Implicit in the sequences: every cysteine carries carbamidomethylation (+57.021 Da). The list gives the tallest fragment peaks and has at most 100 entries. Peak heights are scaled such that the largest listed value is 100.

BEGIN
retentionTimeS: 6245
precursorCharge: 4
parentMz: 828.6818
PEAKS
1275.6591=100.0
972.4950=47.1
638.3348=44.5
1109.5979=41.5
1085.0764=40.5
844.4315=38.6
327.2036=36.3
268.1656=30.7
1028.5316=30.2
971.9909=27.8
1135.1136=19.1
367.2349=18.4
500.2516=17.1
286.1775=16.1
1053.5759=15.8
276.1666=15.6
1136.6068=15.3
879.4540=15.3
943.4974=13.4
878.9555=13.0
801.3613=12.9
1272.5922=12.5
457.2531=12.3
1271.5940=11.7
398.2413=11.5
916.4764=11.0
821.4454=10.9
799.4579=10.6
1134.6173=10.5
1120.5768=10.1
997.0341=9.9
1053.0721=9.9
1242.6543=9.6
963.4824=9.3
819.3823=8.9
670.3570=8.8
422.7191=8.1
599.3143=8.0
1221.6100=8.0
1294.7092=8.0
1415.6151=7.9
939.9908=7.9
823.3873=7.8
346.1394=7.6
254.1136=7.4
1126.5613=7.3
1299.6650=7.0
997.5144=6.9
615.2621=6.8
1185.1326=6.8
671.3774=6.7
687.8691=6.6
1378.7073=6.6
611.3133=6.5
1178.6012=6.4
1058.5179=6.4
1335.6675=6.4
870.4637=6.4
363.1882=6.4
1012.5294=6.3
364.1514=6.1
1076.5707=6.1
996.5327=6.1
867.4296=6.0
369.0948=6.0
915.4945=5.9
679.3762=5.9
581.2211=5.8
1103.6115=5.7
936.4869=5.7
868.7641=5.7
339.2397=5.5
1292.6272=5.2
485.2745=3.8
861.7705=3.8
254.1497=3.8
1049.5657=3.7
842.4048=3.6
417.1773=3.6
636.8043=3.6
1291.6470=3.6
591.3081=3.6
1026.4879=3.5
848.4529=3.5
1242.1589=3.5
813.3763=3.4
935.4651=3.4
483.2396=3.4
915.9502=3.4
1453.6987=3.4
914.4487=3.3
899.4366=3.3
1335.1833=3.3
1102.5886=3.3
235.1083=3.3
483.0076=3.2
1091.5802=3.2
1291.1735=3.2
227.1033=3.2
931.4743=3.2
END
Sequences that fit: {"NVLASASADNTVILWDM[+15.9949]SLGKPAASLAVHTDK": 0.99}
Mods: oxidation on M17
Calculated monoisotopic mass: 3310.6867 Da
Mass error: +3.4 ppm
Matched intensity: 44%
Protein: Periodic tryptophan protein 1 homolog (PWP1, Q13610)
Order not fixed by the main ion series: N1-L3, M17-L19, G20-K21, S25-L26, T30-K32
Annotation:
- 327.20: b3
- 363.19: y3
- 398.24: b4
- 485.27: b5
- 500.25: y4
- 599.31: y5
- 670.36: y6
- 821.45: y16^2
- 870.46: y8
- 878.96: y17^2
- 879.45: y17^2 isotope
- 939.99: y18-CH4SO^2
- 963.48: y18-NH3^2
- 971.99: y18^2
- 972.50: y18^2 isotope
- 996.53: y19-CH4SO^2
- 997.03: y19-CH4SO^2 isotope
- 1012.53: y10
- 1026.49: b11-H2O
- 1028.53: y19^2
- 1053.07: y20-CH4SO^2
- 1053.58: y20-CH4SO^2 isotope
- 1076.57: y20-NH3^2
- 1085.08: y20^2
- 1091.58: y11-H2O
- 1109.60: y11
- 1134.62: y21^2
- 1135.11: y21^2 isotope
- 1185.13: y22^2
- 1221.61: b24^2
- 1242.16: y23^2
- 1242.65: y23^2 isotope
- 1291.17: y24-NH3^2
- 1294.71: y13
- 1299.67: y24^2
- 1335.18: y25^2
- 1378.71: y26^2

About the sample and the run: The sample comes from Homo sapiens. Proteins were subjected to digestion with trypsin. Which fragmentation method? HCD.